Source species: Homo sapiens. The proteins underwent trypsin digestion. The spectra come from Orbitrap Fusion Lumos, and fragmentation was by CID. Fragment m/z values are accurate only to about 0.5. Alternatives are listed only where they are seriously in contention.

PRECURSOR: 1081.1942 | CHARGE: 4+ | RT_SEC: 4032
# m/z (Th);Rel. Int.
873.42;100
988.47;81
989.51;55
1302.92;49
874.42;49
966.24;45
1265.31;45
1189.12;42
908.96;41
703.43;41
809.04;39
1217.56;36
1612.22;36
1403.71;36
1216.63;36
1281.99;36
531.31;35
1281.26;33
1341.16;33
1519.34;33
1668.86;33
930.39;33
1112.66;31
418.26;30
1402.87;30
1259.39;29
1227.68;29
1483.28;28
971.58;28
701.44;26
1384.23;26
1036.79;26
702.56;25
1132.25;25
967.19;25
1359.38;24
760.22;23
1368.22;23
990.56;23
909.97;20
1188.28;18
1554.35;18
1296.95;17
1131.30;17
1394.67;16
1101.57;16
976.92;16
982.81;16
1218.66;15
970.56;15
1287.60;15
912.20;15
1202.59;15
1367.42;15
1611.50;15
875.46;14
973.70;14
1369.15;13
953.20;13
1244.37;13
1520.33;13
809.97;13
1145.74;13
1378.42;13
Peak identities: y3 (418.26), y4 (531.31), y6 (701.44), b11²⁺ (809.04), y8 (873.42), y8 isotope (874.42), y9-H2O (970.56), y9 (988.47), y9 isotope (989.51), y10 (1101.57), b17²⁺ (1131.30), b18²⁺ (1188.28), y11 (1216.63), b20²⁺ (1281.26), y12 (1287.60), b22²⁺ (1367.42), b23²⁺ (1402.87), b27²⁺ (1611.50)
Ranking:
1. [TMT6plex]-C[Carbamidomethyl]DNC[Carbamidomethyl]PYNHNPDQADTDNNGEGDAC[Carbamidomethyl]AADIDGDGILNER (0.90)
Molecular formula: C167[13C]4H258N53[15N]O72S3; Explained intensity: 35%; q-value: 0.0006; Protein's organism: Homo sapiens; Observed mass: 4320.748 Da